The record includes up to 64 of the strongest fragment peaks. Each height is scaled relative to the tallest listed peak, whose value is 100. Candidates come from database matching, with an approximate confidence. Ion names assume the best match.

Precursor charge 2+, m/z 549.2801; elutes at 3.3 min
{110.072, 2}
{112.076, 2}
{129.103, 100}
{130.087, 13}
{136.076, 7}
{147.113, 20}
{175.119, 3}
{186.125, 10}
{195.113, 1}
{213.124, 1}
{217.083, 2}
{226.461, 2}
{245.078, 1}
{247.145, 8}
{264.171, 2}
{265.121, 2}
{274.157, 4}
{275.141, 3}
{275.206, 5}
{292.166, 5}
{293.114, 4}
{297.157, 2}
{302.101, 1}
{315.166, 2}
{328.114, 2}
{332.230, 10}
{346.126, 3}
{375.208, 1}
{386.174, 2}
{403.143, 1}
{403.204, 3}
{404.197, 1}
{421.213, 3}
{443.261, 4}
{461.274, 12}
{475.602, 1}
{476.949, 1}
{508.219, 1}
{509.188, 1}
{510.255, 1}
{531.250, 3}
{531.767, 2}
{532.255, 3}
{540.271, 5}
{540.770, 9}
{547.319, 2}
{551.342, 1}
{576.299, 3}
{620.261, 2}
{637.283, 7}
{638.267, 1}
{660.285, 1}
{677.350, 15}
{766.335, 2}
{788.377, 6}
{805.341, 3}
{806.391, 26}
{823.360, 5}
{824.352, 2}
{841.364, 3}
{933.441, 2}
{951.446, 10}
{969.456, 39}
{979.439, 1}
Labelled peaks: 147.113 (y1 +K), 275.206 (y2 +K), 332.230 (y3 +G), 461.274 (y4 +E), 576.299 (y5 +D), 677.350 (y6 +T), 806.391 (y7 +E), 969.456 (y8 +Y), 292.166 (b2 +KY), 421.213 (b3 +E), 637.283 (b5 +TD), 766.335 (b6 +E), 951.446 (b8 +GK), 129.103 (y1-H2O), 130.087 (y1-NH3), 443.261 (y4-H2O), 788.377 (y7-H2O), 274.157 (b2-H2O), 275.141 (b2-NH3), 403.204 (b3-H2O), 620.261 (b5-NH3), 805.341 (b7-H2O), 933.441 (b8-H2O), 264.171 (a2), 540.271 (prec-H2O^2), 540.770 (prec-NH3^2), 186.125 (internal GK), 217.083 (internal TD), 245.078 (internal DE), 265.121 (internal YE-CO), 293.114 (internal YE), 297.157 (internal EGK-H2O), 302.101 (internal DEG), 315.166 (internal EGK), 328.114 (internal ETD-H2O), 346.126 (internal ETD), 509.188 (internal YETD), 136.076 (Y immonium)
Putative peptide: KYETDEGKK (90%)
Elemental formula: C47H76N12O18; Precursor error: +5.1 ppm; Matched intensity: 86%; Backbone bonds with an ion: 8 of 8; Neutral mass: 1096.546 Da

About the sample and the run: Digestion of the proteins employed trypsin. The data were collected using HCD fragmentation.